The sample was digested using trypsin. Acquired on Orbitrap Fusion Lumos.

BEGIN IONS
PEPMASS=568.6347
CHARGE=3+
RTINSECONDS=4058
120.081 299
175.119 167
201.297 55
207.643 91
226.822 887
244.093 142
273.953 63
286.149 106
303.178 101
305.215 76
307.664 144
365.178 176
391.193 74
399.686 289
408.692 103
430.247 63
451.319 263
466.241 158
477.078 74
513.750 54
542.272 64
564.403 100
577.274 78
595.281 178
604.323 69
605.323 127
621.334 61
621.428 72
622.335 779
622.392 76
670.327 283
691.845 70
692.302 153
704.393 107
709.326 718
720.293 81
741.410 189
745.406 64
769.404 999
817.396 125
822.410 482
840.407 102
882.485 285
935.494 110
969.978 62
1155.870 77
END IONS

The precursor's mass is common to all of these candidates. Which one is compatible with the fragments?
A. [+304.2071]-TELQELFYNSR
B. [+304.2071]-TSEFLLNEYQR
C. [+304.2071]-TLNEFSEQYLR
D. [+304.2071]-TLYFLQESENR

Answer: B

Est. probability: 99%
Peak labels: 175.119 (y1 +R) | 303.178 (y2 +Q) | 466.241 (y3 +Y) | 595.281 (y4 +E) | 709.326 (y5 +N) | 822.410 (y6 +L) | 935.494 (y7 +L) | 622.335 (b3 +[+304.2071]-TSE) | 769.404 (b4 +F) | 882.485 (b5 +L) | 286.149 (y2-NH3) | 577.274 (y4-H2O) | 692.302 (y5-NH3) | 604.323 (b3-H2O) | 741.410 (a4) | 244.093 (int NE) | 120.081 (imm. F) | 305.215 (intact tag)